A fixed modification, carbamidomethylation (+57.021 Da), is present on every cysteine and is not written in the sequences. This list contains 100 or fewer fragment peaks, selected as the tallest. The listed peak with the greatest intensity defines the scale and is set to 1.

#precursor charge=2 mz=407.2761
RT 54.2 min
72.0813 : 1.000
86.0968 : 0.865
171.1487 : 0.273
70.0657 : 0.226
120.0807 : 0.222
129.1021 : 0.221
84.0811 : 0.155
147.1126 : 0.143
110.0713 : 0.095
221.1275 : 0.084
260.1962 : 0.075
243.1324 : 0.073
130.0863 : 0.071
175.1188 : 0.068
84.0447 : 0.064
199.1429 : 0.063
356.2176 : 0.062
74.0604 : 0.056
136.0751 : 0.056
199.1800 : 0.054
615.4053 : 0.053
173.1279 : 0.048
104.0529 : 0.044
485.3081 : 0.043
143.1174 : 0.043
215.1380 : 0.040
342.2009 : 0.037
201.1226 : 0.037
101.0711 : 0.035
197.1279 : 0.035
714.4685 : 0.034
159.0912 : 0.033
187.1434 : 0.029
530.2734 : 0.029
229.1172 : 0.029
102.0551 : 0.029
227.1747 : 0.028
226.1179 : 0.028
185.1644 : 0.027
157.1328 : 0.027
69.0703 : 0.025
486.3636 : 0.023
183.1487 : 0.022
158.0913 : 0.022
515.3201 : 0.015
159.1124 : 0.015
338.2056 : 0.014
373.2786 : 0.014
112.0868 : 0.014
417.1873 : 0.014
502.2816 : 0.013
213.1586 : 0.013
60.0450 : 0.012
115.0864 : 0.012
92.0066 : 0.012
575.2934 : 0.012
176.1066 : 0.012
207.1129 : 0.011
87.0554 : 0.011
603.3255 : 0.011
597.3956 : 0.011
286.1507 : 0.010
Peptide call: VLDILIK (tentative, 50%) or VLDIILK (tentative, 50%)
The sequence fits with Ile and with Leu.
Fragment matches (best match):
m/z 72.0813: imm(V)
m/z 84.0811: imm(K-NH3)
m/z 86.0968: imm(L/I)
m/z 129.1021: y1-H2O
m/z 130.0863: y1-NH3
m/z 147.1126: y1
m/z 185.1644: a2
m/z 199.1800: int IL-CO
m/z 201.1226: int LD-CO
m/z 213.1586: b2
m/z 227.1747: int IL
m/z 229.1172: int LD
m/z 260.1962: y2
m/z 342.2009: int LDI
m/z 373.2786: y3
m/z 486.3636: y4
m/z 714.4685: y6

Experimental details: Digestion enzyme: trypsin. Spectra were acquired on Q Exactive.